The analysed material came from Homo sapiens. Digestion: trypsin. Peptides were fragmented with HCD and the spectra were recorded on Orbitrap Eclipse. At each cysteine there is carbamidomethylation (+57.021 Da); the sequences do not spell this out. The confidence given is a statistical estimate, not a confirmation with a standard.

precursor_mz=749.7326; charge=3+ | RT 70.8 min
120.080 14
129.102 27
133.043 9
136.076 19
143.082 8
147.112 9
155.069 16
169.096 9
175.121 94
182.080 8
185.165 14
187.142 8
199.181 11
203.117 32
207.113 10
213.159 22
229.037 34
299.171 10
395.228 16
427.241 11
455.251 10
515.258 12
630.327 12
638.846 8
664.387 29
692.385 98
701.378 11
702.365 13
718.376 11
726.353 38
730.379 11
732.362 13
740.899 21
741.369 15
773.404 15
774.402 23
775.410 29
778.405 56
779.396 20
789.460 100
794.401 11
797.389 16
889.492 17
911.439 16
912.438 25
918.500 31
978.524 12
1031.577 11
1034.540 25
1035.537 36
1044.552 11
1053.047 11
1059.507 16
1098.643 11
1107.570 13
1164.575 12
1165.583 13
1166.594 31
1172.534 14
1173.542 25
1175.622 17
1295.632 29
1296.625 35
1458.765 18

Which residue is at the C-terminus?
R, that is, arginine.

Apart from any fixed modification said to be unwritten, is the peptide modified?
No.

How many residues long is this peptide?
Its length is 21 residues.

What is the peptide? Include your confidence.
{"AAQRPPAPPGEGSLEPQYLLR": "very strong, 99%"}

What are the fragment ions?
136.08 immonium Y; 143.08 b2; 175.12 y1; 395.23 b8(2+); 427.24 b4; 664.39 a7; 692.39 b7; 778.41 b16(2+); 789.46 y6; 918.50 y7; 1031.58 y8; 1044.55 y19-17(2+); 1053.05 y19(2+); 1175.62 y10; 1458.77 y13

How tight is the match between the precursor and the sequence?
Since the calculated m/z is 749.7342, the error works out to -2.1 ppm.